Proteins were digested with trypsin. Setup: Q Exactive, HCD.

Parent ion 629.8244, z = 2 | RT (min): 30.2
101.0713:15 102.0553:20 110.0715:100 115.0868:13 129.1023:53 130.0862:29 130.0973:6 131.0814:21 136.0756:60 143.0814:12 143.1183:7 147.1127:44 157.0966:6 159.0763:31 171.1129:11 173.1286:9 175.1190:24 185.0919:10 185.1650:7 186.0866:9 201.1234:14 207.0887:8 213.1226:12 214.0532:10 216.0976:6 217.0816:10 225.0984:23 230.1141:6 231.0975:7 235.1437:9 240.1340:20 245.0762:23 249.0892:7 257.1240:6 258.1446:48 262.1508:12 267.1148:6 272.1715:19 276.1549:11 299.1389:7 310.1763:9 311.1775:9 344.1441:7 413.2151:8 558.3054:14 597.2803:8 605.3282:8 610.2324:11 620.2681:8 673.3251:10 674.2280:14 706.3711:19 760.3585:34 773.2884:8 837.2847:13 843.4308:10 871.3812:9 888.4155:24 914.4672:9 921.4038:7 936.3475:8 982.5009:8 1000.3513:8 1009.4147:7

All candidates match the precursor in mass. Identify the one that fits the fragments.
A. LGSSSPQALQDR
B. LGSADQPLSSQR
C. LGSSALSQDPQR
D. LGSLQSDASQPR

LGSLQSDASQPR, labeled D.

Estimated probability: 99%
Fragment ions: 101.0713 is Imm-Q; 143.1183 is a2; 171.1129 is b2; 175.1190 is y1; 240.1340 is b3-H2O; 258.1446 is b3; 272.1715 is y2; 673.3251 is y6; 760.3585 is y7; 888.4155 is y8